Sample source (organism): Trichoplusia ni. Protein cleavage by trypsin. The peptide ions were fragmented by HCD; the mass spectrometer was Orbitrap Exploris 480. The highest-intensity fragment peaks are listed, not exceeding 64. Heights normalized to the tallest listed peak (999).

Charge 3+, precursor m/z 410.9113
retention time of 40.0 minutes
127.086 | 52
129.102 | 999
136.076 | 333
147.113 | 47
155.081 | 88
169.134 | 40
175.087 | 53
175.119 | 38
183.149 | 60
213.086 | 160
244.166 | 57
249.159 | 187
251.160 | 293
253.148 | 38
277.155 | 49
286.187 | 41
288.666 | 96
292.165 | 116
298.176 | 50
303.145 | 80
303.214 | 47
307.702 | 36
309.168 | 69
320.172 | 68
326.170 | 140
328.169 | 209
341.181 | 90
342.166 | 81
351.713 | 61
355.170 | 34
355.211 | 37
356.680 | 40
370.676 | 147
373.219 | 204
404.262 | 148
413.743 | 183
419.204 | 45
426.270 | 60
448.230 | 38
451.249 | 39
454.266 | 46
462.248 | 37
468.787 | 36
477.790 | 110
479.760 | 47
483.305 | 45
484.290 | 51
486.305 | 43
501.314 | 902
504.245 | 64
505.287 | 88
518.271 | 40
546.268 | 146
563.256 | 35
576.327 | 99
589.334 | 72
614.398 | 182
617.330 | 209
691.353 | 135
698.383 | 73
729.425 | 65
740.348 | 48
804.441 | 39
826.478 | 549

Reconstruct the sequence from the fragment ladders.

The uncharged mass of the precursor at m/z 410.9113 (3+) is 1229.712 Da.

In the y series, reading runs from the C-terminus and begins at water plus a proton (19.018):
y1 147.113: +128.095 = K
y2 303.214: +156.101 = R
y3 404.262: +101.048 = T
y4 501.314: +97.052 = P
y5 614.398: +113.084 = L/I
y6 729.425: +115.027 = D
y7 826.478: +97.053 = P
Step from the last y ion to MH+: 404.24 = residues not identified by this step

b-ion ladder, read starting at the N-terminus, from a single proton (1.007):
b2 277.155: +276.148 = possibly L/I + Y (order not shown)
b 617.330: +340.175 = residues not identified by this step

Joining the ladders at b 277.155 and y 826.478: 128.09 = K

Sequence with mass gaps: (276.148 Da)KPDLPTRK. Leu and Ile weigh the same, so both are written L.

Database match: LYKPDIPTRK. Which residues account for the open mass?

Gap 276.148 -> LY (276.147)
The whole peptide comes to 1229.713 Da, against 1229.712 measured.

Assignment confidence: confident, 99%
Ions assigned: 129.102 -> y1-H2O+, 501.314 -> y4+, 826.478 -> y7+, 136.076 -> imm. Y, 251.160 -> y4++, 617.330 -> b5+, 373.219 -> y9+++, 249.159 -> a2+, 413.743 -> y7++, 614.398 -> y5+, 213.086 -> internal PD, 404.262 -> y3+, 326.170 -> internal PDI, 292.165 -> internal YK, 477.790 -> y8++, 341.181 -> internal KPD, 589.334 -> a5+, 309.168 -> b5++, 729.425 -> y6+, 504.245 -> internal YKPD, 484.290 -> b4-H2O+, 277.155 -> b2+, 147.113 -> y1+, 303.214 -> y2+, 454.266 -> internal KPDI, 483.305 -> y4-H2O+, 286.187 -> y2-NH3+, 355.211 -> internal PTR, 468.787 -> y8-H2O++, 307.702 -> y5++